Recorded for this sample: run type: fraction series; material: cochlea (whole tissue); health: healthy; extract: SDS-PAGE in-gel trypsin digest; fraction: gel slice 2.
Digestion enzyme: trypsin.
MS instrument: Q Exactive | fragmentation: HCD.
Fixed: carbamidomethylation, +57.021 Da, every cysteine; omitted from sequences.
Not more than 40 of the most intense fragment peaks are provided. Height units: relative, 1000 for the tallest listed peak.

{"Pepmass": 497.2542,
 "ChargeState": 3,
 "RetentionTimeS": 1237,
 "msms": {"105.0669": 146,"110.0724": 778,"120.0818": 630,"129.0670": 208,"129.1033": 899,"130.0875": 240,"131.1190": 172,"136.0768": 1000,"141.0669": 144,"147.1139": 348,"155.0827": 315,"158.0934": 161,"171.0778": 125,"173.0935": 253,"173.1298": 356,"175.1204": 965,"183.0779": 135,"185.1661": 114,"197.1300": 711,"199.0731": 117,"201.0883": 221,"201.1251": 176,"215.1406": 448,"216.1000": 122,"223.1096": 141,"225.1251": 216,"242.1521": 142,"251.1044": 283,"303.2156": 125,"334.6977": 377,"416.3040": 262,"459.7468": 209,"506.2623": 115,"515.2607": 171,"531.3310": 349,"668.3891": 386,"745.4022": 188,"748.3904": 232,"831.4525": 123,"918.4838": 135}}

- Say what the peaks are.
  175.1204 is y1, 303.2156 is y2, 416.3040 is y3, 531.3310 is y4, 668.3891 is y5, 334.6977 is y5++, 831.4525 is y6, 918.4838 is y7, 459.7468 is y7++, 158.0934 is y1-NH3, 515.2607 is y8-H2O++, 225.1251 is b2-H2O, 215.1406 is a2, 173.0935 is int. EA-CO, 183.0779 is int. EA-H2O, 201.0883 is int. EA, 223.1096 is int. SY-CO, 251.1044 is int. SY, 110.0724 is immonium H, 136.0768 is immonium Y

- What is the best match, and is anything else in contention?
  ELEAESYHDIKR
Confidence: 0.99

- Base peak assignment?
  At m/z 136.0768 the ion is immonium Y, which denotes the immonium ion of tyrosine.

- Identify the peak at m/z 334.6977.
  That's y5++ at m/z 334.6977, in other words the last 5 residues (HDIKR), charge 2+.